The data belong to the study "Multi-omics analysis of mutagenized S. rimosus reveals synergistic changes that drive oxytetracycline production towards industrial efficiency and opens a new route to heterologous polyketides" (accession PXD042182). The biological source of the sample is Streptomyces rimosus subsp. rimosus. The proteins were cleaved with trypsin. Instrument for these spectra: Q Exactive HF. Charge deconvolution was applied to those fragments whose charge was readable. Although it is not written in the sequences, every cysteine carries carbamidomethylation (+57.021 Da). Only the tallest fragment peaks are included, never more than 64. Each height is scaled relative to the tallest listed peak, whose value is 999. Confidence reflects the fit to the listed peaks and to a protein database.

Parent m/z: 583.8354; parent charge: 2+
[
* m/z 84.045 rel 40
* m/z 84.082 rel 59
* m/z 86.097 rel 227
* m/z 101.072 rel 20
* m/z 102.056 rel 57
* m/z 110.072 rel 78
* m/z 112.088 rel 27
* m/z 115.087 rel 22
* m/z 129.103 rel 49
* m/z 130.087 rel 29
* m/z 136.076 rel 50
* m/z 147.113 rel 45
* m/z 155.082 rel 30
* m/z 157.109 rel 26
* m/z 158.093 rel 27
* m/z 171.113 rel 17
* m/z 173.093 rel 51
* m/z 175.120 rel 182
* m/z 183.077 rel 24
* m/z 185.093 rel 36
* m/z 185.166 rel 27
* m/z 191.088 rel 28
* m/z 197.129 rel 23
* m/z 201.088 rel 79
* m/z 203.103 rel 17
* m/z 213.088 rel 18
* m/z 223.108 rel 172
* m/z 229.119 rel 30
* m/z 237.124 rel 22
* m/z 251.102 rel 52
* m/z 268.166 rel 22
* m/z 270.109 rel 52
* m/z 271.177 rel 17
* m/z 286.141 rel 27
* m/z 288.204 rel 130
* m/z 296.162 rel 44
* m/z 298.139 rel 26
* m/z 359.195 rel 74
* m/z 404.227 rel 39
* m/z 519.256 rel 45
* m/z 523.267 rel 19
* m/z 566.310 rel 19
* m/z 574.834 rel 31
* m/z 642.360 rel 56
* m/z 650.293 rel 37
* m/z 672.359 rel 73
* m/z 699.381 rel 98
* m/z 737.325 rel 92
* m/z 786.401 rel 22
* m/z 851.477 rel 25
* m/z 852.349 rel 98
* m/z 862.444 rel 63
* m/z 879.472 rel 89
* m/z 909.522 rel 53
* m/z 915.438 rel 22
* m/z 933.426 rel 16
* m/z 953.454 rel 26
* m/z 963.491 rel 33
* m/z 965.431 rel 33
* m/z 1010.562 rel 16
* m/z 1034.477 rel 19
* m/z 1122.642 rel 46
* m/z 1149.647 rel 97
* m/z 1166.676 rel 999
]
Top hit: RTPQGPIELR
Posterior probability: 0.90
Modifications: none
Formula: C50H87N17O15
Calculated mass: 1165.6568 Da
Bonds covered: 4 of 9
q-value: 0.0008
Protein: Putative 3-methyladenine DNA glycosylase (SRIMR7_32160, A0ABY3ZAB0)
Location: 34-43
Species: Streptomyces rimosus
Precursor neutral mass: 1165.656 Da
Stretches of unproven order: P3-E8
Peak identities:
84.045,imm(E-18)
86.097,imm(L/I)
101.072,imm(Q)
102.056,imm(E)
112.088,imm(R-17)
157.109,y1-18
158.093,y1-17
175.120,y1
268.166,int GPI
271.177,y2-17
288.204,y2
523.267,b5-17
574.834,precursor-18^2
851.477,a8
862.444,b8-17
879.472,b8
909.522,y8
1010.562,y9
1166.676,precursor